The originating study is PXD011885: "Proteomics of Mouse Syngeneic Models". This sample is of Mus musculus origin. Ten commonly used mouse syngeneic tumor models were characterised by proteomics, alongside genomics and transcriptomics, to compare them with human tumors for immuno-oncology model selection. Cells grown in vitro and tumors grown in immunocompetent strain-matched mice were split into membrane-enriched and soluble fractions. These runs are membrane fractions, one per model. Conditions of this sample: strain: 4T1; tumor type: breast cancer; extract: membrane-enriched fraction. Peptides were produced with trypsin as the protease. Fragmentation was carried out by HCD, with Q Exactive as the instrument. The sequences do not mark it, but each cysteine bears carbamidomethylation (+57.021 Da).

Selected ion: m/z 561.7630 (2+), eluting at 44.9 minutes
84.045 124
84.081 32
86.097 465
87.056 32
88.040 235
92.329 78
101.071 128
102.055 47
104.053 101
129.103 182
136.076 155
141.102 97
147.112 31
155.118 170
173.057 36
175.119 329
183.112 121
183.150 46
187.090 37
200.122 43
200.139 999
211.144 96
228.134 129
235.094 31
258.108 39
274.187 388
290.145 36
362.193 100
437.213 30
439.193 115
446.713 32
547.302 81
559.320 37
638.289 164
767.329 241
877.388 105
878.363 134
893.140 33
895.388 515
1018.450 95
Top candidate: NIQESNFDR
Confidence: near certain, 99%
Other candidates: none in contention
Mods: none
Precursor mass error: +1.2 ppm
Share of listed intensity explained: 64%
From protein: Transmembrane emp24 domain-containing protein 5 (Tmed5, Q9CXE7)
Position in protein: 186-194
Protein's organism: Mus musculus
Order not fixed by the main ion series: N1-I2, S5-N6
Peaks accounted for: Imm-E-H2O = 84.045; Imm-L/I = 86.097; a1 = 87.056; Imm-D = 88.040; Imm-Q = 101.071; Imm-E = 102.055; y1 = 175.119; a2 = 200.139; b2 = 228.134; QE internal = 258.108; y2 = 290.145; y3 = 437.213; y7-H2O 2+ = 439.193; y5 = 638.289; y6 = 767.329; y7-NH3 = 878.363; y7 = 895.388